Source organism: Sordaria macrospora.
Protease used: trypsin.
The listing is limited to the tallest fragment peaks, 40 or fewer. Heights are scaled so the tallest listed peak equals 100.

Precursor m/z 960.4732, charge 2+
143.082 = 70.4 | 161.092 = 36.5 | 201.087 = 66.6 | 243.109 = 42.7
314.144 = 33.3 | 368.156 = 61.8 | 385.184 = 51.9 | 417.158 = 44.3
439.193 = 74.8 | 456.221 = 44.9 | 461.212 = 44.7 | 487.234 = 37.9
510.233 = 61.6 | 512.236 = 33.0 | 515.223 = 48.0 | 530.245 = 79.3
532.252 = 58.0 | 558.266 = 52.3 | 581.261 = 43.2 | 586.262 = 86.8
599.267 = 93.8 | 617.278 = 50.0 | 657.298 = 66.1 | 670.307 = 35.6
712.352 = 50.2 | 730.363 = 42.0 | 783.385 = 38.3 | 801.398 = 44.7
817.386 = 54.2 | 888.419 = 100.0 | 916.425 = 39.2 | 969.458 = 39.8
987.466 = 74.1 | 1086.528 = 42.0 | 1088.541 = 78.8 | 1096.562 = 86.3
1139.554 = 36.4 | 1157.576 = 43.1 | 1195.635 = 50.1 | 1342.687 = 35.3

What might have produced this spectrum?
AETDLSLADAVAFAGNAAAAA
Conf.: firm, 99%
Runners-up: none in contention

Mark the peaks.
161.092: y2, 201.087: b2, 417.158: b4, 530.245: b5, 617.278: b6, 730.363: b7, 801.398: b8, 916.425: b9, 987.466: b10, 1086.528: b11, 1157.576: b12, 143.082: y2-H2O, 817.386: y10-NH3, 512.236: b5-H2O, 599.267: b6-H2O, 712.352: b7-H2O, 783.385: b8-H2O, 969.458: b10-H2O, 1139.554: b12-H2O, 243.109: int AGN, 314.144: int AGNA